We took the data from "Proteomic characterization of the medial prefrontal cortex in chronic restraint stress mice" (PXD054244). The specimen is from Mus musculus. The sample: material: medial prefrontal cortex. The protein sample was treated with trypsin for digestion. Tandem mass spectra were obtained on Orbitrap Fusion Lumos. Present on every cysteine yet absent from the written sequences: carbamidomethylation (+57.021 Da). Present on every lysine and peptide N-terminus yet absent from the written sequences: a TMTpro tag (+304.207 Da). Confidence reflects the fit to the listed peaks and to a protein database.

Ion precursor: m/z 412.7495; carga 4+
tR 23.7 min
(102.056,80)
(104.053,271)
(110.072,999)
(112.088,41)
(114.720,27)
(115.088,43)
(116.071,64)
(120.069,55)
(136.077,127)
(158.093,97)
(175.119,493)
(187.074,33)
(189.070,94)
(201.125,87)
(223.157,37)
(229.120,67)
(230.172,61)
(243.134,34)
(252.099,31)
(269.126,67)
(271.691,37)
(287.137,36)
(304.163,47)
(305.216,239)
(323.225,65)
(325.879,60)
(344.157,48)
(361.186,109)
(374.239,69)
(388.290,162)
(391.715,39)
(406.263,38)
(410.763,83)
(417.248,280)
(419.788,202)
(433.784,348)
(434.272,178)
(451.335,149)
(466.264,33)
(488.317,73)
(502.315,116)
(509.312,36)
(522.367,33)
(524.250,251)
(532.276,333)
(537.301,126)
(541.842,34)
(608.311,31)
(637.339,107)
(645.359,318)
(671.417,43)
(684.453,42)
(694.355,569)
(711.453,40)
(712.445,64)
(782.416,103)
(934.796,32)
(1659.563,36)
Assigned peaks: y1 +R at 175.12, y2 +E at 304.16, y3 +L at 417.25, y4 +D at 532.28, y5 +L at 645.36, y6 +H at 782.42, y6++ at 391.72, b2++ +EK at 433.78, b3++ +H at 502.32, y1-NH3 at 158.09, y2-NH3 at 287.14, a1 at 406.26, internal LD-CO at 201.13, internal LD at 229.12, internal LE at 243.13, E immonium at 102.06, H immonium at 110.07, R-NH3 immonium at 112.09, intact tag at 305.22
Call: EKHLDLER
Match confidence: 0.99
Mods: only the fixed ones
Matched intensity: 51%
Bond coverage: 6 of 7
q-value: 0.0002
Source protein: Adenosine kinase (Adk, P55264)
Taxon: Mus musculus
Observed mass: 1646.969 Da